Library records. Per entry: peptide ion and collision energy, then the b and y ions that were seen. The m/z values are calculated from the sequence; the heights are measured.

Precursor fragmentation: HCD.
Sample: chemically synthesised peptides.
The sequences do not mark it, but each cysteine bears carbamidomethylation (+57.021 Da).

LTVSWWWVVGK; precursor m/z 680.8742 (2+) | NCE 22
(1247.657,11) y10,(1157.614,5) b9,(1146.609,68) y9
(1058.546,6) b8,(1047.541,100) y8,(960.509,43) y7
(774.430,46) y6,(624.332,5) y10^2,(588.350,24) y5
(587.319,5) b5,(573.808,30) y9^2,(480.758,3) y7^2
(402.271,17) y4,(401.239,15) b4,(314.207,3) b3
(303.203,29) y3,(215.139,52) b2,(204.134,52) y2

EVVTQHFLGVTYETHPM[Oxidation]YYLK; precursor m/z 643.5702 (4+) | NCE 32
(1617.762,2) y13,(1461.672,8) y11,(1360.624,8) y10
(1197.561,13) y9,(1068.518,19) y8,(1011.526,4) b9
(1007.990,19) y16^2,(967.471,19) y7,(939.461,25) y15^2
(865.927,25) y14^2,(830.412,100) y6,(809.385,49) y13^2
(781.721,30) y19^3,(780.874,6) y12^2,(748.698,32) y18^3
(733.359,9) y5,(731.340,74) y11^2,(694.352,6) b6
(680.816,43) y10^2,(672.329,49) y16^3,(586.324,11) y4
(534.763,21) y8^2,(487.895,4) y11^3,(484.239,13) y7^2
(454.213,4) y10^3,(423.260,11) y3,(415.709,9) y6^2
(328.187,4) b3,(293.665,2) y4^2,(260.197,32) y2
(229.118,43) b2,(147.113,60) y1

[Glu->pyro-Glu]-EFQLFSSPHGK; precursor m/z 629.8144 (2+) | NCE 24
(1112.516,1) b10,(1055.495,7) b9,(872.462,22) y8
(759.378,65) y7,(734.351,4) b6,(647.319,18) b5
(612.310,77) y6,(525.278,19) y5,(500.764,7) y9^2
(500.250,49) b4,(438.246,16) y4,(436.735,5) y8^2
(387.166,100) b3,(380.193,1) y7^2,(341.193,5) y3
(259.108,5) b2,(204.134,11) y2,(147.113,3) y1

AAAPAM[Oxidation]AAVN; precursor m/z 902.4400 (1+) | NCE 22
(770.387,100) b9,(760.366,23) y8,(689.329,81) y7
(671.318,54) b8,(600.281,32) b7,(529.244,21) b6
(521.239,7) y5,(382.208,2) b5

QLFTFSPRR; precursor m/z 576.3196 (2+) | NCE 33
(1023.573,5) y8,(977.520,15) b8,(910.489,27) y7
(763.421,17) y6,(662.373,13) y5,(515.305,9) y4
(512.290,14) y8^2,(489.264,6) b8^2,(455.748,16) y7^2
(428.273,9) y3,(389.218,5) b3,(242.150,21) b2
(175.119,100) y1

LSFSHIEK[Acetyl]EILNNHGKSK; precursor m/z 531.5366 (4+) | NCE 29
(1113.557,5) b9,(897.490,11) y8,(888.474,10) y15^2
(844.958,8) y14^2,(784.406,17) y7,(776.428,15) y13^2
(719.886,15) y12^2,(670.685,100) y17^3,(670.363,6) y6
(659.678,1) b17^3,(655.365,8) y11^2,(641.674,56) y16^3
(592.651,24) y15^3,(572.283,4) b5,(570.312,7) y10^2
(563.641,23) y14^3,(556.320,6) y5,(505.791,11) y9^2
(485.261,2) b12^3,(449.249,10) y8^2,(419.261,7) y4
(392.707,5) y7^2,(234.145,8) y2,(201.123,22) b2
(147.113,6) y1